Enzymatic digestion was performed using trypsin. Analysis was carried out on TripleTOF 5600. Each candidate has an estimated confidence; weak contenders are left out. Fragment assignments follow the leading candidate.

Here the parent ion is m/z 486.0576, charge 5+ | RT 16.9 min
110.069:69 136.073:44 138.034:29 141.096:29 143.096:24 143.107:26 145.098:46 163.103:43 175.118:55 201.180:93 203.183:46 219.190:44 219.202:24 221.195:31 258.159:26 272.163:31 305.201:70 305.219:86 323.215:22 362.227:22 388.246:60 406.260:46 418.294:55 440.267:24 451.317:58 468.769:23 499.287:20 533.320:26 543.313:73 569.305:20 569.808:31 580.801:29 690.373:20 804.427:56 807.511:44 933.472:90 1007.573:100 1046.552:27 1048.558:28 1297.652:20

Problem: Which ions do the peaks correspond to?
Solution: 175.118 (y1), 468.769 (y5 2+), 1007.573 (y6), 569.808 (y7 2+), 406.260 (b1), 543.313 (b2), 272.163 (b2 2+), 804.427 (b4), 933.472 (b5), 1046.552 (b6), 580.801 (b7 2+), 110.069 (H immonium)

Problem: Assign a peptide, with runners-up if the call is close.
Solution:
1. (itraq8)-THFNELNQMAEEAK(itraq8)R, probability 99%

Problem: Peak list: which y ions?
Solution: y1, y5, y6 and y7.

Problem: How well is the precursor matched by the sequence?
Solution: The expected m/z is 486.0599, making the error -4.8 ppm.